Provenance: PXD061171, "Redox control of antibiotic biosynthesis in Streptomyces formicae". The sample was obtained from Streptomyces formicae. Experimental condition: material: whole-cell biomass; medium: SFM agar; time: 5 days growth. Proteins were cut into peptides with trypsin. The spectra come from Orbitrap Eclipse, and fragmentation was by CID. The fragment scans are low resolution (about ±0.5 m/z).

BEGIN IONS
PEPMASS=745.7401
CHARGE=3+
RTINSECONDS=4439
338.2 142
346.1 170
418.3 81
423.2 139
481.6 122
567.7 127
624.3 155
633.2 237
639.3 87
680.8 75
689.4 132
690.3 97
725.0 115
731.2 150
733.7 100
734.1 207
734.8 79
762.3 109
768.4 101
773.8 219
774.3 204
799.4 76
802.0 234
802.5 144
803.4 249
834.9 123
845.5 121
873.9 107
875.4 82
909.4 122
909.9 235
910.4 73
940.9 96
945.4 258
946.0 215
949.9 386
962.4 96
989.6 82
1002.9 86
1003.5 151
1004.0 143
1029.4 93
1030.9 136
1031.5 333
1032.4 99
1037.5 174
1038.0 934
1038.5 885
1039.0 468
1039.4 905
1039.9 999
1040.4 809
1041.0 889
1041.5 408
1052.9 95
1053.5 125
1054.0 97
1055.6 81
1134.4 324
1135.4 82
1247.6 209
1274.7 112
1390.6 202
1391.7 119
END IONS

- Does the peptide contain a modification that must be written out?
  Yes - a TMTpro tag on the N-terminus.

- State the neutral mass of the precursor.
  2234.198 Da [(m/z − 1.00728) × 3].

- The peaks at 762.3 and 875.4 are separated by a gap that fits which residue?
  Spacing 113.1 -> leucine or isoleucine (L/I), residue mass 113.1.

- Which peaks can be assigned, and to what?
  y3 (346.1); b1 (418.3); b5 2+ (423.2); b9 2+ (624.3); y6 (633.2); b10 2+ (680.8); b4 (689.4); y7 (762.3); y14 2+ (773.8); b12 2+ (802.0); b5 or b13 2+ (845.5); y16 2+ (873.9); y8 (875.4); y17 2+ (909.9); b15 2+ (945.4); b16 2+ (1002.9); b17 2+ (1031.5); b9 (1247.6); y13 (1390.6); y13 isotope (1391.7)

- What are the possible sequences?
  (tmtpro)-LAAERPGTFLLESAENGR
Conf.: 99%
Alternatives: n/a